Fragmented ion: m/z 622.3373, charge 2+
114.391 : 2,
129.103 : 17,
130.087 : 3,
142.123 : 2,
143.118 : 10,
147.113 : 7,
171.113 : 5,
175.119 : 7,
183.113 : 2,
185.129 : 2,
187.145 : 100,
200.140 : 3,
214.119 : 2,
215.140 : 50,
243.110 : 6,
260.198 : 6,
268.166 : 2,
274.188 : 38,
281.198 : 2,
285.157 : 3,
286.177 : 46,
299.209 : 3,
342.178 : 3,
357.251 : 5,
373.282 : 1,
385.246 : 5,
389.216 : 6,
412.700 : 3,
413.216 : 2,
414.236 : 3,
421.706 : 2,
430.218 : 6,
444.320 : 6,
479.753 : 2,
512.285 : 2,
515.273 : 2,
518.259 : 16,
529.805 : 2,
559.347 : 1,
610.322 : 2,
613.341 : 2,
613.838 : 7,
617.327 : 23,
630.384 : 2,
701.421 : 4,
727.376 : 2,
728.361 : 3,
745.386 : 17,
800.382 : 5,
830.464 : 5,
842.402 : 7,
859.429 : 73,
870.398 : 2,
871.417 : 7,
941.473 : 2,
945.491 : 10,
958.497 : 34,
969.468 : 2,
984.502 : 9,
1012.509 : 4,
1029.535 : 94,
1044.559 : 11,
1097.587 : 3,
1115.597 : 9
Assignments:
y1: 175.119
y2: 274.188
y3: 389.216
y4: 518.259
y5: 617.327
y6: 745.386
y7: 859.429
y7 2+: 430.218
y8: 958.497
y8 2+: 479.753
y9: 1029.535
y9 2+: 515.273
b2: 215.140
b3: 286.177
b4: 385.246
y6-H2O: 727.376
y6-NH3: 728.361
y7-NH3: 842.402
y7-NH3 2+: 421.706
y8-NH3: 941.473
y9-NH3: 1012.509
b3-H2O: 268.166
b6-NH3: 610.322
a2: 187.145
a4: 357.251
int(AV-CO): 143.118
int(AV): 171.113
int(IA): 185.129
int(VN): 214.119
int(NQ): 243.110
int(AVN): 285.157
int(VNQ): 342.178
int(AVNQ): 413.216
Peptide candidates:
* TIAVNQVEDVR - 99%
Elemental formula: C52H90N16O19 | Mass error: +2.6 ppm | Explained intensity: 80% | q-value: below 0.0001 | Stretches of unproven order: T1-I2
Likely also present: KAVDEAADALLK/2 at m/z 622.35, with y1 147.113, b2 200.140, y2 260.198, b3 299.209, y3 373.282, b4 414.236, y4 444.320, y5 559.347, y6 630.384, y7 701.421, b8 800.382, y8 830.464, b9 871.417, y9 945.491, b10 984.502, y10 1044.559, b11 1097.587, y11 1115.597

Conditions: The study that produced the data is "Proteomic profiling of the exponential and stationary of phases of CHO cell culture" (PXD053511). Source species: Cricetulus griseus. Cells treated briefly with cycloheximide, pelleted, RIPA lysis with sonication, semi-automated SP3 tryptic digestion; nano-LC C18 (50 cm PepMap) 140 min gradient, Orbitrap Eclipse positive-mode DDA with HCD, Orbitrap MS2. The sample: strain: CHO-K1GS (non-antibody producing); material: cell pellet; medium: CD FortiCHO with 4 mM L-glutamine; treatment: cycloheximide before harvest; dose: 100 µg/ml for 5 min; time: 96 h (exponential phase). The protease here was trypsin. These are HCD spectra acquired on Orbitrap Eclipse.